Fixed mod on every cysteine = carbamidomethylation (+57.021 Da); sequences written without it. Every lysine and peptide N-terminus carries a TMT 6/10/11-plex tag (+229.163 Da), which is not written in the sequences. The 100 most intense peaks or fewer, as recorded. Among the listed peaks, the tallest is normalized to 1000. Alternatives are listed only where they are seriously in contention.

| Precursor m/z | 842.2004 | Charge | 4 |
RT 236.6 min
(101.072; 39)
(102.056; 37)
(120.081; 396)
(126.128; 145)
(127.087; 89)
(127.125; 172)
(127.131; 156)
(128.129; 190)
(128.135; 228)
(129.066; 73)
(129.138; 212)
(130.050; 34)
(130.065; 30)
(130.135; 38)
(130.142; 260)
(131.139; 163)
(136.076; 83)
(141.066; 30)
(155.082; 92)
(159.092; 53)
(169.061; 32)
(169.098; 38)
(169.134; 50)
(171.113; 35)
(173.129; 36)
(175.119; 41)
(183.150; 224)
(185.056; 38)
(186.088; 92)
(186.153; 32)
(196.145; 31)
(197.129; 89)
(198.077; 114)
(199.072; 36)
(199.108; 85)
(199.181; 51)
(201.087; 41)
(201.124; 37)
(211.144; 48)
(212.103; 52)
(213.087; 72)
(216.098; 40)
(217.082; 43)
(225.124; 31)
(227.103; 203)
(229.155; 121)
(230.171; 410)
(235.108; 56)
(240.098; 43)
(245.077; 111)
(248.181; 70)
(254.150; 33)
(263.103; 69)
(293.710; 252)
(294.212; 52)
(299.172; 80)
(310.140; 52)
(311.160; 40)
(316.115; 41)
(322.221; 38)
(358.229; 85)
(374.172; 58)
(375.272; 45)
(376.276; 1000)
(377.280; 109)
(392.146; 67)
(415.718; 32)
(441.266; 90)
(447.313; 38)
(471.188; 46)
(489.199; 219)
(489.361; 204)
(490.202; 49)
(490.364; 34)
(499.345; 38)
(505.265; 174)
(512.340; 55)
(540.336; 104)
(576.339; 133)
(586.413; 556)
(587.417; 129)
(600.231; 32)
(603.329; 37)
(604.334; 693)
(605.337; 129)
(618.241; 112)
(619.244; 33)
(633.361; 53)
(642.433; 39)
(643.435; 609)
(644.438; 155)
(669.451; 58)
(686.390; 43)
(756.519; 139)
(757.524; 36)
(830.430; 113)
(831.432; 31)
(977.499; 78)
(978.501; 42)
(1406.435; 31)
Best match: GAM[+15.9949]VPEFDEAVFSQTSEQLGQIIGPIK
Posterior probability: 0.90
Alternatives: none in contention
PTMs: oxidation on M3
Chemical formula: C145[13C]8H243N33[15N]2O47S
Share of listed intensity explained: 84%
Backbone bonds with an ion: 10 of 26
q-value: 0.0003
Protein: Peptidyl-prolyl cis-trans isomerase (EMIHUDRAFT_109596, R1DQG9)
Position in protein: 125-151
Organism: Emiliania huxleyi
Neutral mass: 3364.772 Da
Stretches of unproven order: G1-A2, P5-E6, D8-I22
Peak annotations: 101.072 = imm(Q), 102.056 = imm(E), 120.081 = imm(F), 126.128 = reporter, 127.087 = internal GP-CO, 127.125 = reporter, 127.131 = reporter, 128.129 = reporter, 128.135 = reporter, 129.138 = reporter, 130.135 = reporter, 130.142 = reporter, 131.139 = reporter, 155.082 = internal GP, 169.134 = internal VP-CO, 171.113 = internal AV, 183.150 = internal PI-CO, 186.088 = internal GQ, 197.129 = internal VP, 199.072 = internal SE-H2O, 199.108 = internal PE-CO, 201.087 = internal EA, 211.144 = internal PI, 216.098 = internal SQ, 217.082 = internal SE, 227.103 = internal PE, 230.171 = tag ion, 235.108 = internal FS, 245.077 = internal DE, 263.103 = internal FD, 293.710 = y3²⁺, 294.212 = y3²⁺ 13C, 299.172 = internal QLG, 316.115 = internal DEA, 322.221 = y4²⁺, 358.229 = b2, 374.172 = internal PEF, 376.276 = y1, 377.280 = y1 13C, 392.146 = internal EFD, 441.266 = b3-CH4SO, 489.199 = internal PEFD, 489.361 = y2, 490.202 = internal PEFD 13C, 490.364 = y2 13C, 505.265 = b3, 540.336 = b4-CH4SO, 576.339 = a4, 586.413 = y3, 587.417 = y3 13C, 604.334 = b4, 605.337 = b4 13C, 618.241 = internal PEFDE, 619.244 = internal PEFDE 13C, 643.435 = y4, 644.438 = y4 13C, 756.519 = y5, 757.524 = y5 13C, 830.430 = b6, 831.432 = b6 13C, 977.499 = b7, 978.501 = b7 13C

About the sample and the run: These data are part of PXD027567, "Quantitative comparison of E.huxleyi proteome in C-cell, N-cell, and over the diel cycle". Organism(s): Emiliania huxleyi. enzyme=trypsin. Fragmentation: HCD; instrument: Q Exactive HF.